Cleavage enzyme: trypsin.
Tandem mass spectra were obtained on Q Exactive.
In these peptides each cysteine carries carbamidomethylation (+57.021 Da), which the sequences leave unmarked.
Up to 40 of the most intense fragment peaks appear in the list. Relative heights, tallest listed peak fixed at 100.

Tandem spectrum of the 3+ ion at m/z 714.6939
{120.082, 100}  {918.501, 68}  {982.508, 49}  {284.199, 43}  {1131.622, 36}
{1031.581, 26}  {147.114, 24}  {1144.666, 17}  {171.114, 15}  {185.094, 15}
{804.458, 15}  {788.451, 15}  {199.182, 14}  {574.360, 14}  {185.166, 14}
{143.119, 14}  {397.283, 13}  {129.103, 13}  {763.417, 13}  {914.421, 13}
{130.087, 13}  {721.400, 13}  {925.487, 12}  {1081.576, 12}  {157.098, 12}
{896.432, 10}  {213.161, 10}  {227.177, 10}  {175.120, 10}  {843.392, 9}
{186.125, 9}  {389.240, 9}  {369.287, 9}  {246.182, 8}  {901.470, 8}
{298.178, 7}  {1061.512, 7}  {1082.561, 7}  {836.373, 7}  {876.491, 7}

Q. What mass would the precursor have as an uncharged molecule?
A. With 1.00728 as the proton mass, (m/z − 1.00728) × 3 = 2141.060 Da.

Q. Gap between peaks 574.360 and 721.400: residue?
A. Here the gap is 147.040, a match for methionine (M) with oxidation with its residue mass of 147.035.

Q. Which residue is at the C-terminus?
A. K, lysine.

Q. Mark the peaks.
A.
- y1, 147.114
- y2, 246.182
- y5, 574.360
- y6, 721.400
- y8, 925.487
- y9, 982.508
- y10, 1081.576
- b2, 213.161
- b9, 843.392
- b10, 914.421
- y1-H2O, 129.103
- y1-NH3, 130.087
- a2, 185.166
- internal-VG, 157.098
- F immonium, 120.082

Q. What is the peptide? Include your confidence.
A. LVDTNGAGDAFVGGFM[Oxidation]SQLVK - 0.99

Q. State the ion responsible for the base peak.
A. m/z 120.082 = F immonium; the immonium ion of phenylalanine.

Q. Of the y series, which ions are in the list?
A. y1, y2, y5, y6, y8, y9 and y10.